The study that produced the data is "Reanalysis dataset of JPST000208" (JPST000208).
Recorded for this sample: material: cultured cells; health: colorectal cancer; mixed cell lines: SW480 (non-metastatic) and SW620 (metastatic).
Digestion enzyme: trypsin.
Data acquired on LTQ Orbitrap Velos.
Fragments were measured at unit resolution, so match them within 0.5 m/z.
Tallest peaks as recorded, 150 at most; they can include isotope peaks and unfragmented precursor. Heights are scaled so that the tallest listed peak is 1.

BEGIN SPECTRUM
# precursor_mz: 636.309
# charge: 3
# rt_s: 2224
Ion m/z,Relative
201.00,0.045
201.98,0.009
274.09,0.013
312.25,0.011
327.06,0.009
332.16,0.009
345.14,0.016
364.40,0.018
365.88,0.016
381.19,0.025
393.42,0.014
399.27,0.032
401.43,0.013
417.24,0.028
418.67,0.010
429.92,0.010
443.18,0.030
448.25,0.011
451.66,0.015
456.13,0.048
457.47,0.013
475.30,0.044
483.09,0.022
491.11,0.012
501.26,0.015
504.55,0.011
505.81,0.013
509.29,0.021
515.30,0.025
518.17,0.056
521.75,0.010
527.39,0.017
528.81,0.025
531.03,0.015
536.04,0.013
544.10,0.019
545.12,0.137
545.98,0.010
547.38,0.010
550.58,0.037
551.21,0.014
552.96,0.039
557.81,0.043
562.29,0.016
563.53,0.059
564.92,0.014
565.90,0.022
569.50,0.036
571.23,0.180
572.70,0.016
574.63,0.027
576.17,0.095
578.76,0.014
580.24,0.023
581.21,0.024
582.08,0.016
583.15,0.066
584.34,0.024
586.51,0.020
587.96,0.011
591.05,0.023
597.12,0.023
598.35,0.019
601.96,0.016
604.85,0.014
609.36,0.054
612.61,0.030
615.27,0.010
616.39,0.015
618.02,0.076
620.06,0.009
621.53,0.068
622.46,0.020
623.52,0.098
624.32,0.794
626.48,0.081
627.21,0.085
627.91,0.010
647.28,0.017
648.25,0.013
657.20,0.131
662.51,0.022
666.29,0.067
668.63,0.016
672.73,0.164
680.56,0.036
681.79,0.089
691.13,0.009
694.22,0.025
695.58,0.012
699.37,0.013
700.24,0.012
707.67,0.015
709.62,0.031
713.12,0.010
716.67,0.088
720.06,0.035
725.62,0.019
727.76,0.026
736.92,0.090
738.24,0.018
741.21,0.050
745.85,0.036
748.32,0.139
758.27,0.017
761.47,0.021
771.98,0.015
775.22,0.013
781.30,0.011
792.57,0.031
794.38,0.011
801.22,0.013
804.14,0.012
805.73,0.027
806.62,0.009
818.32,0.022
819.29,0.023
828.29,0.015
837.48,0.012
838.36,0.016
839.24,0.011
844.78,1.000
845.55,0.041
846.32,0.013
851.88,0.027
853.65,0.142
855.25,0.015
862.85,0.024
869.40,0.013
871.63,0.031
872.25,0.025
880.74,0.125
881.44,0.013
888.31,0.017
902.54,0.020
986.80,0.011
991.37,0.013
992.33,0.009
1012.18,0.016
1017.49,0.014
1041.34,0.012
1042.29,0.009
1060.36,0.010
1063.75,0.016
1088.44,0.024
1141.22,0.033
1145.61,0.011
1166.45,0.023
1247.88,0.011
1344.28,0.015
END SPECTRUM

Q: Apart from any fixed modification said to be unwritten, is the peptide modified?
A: No, there is none to report.

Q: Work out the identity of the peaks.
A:
ion	m/z
y12-H2O++ or b6-H2O	624.32
b11-H2O++	571.23
y13-H2O++	672.73
y16++	853.65
y7	748.32
b5	545.12
b13-H2O++	657.20
b17++	880.74
y5	576.17
y14-H2O++	736.92
y13++	681.79
b14++	716.67
b13++	666.29
y10++	518.17
b7	741.21
y4	475.30
y14++	745.85
b4	417.24
b8	872.25
b10	1088.44
b11++	580.24
y11	1166.45
y8	819.29
b5 isotope	545.98

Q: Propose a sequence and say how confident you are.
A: SLSEQPVMDTATATEQAK
Probability correct: 0.99
Also possible: none